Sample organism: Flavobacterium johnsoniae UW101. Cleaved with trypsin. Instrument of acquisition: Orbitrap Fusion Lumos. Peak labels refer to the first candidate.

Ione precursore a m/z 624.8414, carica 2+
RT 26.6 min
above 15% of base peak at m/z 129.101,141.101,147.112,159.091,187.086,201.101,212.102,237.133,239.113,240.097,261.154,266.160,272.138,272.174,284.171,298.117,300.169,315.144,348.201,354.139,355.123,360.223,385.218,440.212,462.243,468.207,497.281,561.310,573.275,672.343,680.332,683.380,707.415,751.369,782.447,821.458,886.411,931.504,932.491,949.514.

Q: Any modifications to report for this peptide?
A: No modifications to list.

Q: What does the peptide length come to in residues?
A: 10 residues.

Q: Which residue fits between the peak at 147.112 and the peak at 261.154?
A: The separation is 114.042, consistent with asparagine (N) at residue mass 114.043.

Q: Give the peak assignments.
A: 147.112 y1 +K | 261.154 y2 +N | 360.223 y3 +V | 497.281 y4 +H | 707.415 y6 +PI | 821.458 y7 +N | 949.514 y8 +Q | 300.169 b2 +IW | 129.101 y1-H2O | 932.491 y8-NH3 | 272.174 a2 | 212.102 internal NP | 237.133 internal HV | 315.144 internal WQ | 348.201 internal PIH | 462.243 internal NPIH | 561.310 internal PIHVN | 159.091 imm W

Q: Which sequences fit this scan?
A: IWQNPIHVNK
Certainty: secure